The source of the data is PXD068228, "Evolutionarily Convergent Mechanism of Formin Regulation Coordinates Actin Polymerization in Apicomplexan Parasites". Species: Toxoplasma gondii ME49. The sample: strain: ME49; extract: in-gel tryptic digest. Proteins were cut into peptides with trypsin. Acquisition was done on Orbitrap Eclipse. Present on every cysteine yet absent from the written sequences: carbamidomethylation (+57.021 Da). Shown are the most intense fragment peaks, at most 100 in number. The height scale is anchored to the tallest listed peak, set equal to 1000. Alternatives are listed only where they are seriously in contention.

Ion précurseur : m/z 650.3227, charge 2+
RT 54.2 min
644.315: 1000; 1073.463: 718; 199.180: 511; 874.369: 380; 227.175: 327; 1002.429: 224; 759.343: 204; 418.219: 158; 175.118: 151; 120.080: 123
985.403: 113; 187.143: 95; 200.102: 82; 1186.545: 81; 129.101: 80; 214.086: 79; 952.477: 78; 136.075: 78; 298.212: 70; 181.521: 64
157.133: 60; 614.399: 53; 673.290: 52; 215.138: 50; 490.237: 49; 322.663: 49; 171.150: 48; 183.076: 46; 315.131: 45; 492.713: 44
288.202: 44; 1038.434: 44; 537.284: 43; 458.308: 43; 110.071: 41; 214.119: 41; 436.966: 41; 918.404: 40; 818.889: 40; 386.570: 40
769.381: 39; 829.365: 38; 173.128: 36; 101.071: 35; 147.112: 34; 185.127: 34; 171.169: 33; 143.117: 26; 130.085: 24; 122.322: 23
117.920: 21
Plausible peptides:
  LLAQDDPEGWR 0.99
Modifications: none
Formula: C57H86N16O19
Monoisotopic mass: 1298.6255 Da
Error: +4.1 ppm
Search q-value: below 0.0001
Protein match: Ribosome biogenesis protein BOP1 homolog (TGME49_301390, A0A125YLE8)
Protein positions: 294-304
Marked peaks: 101.071: imm. Q; 157.133: int(LA-CO); 175.118: y1; 185.127: int(LA); 199.180: a2; 200.102: int(AQ); 227.175: b2; 298.212: b3; 315.131: int(AQD); 322.663: y5²⁺; 418.219: y3; 492.713: y8-H2O²⁺; 644.315: y5; 759.343: y6; 874.369: y7; 985.403: y8-NH3; 1002.429: y8; 1073.463: y9; 1186.545: y10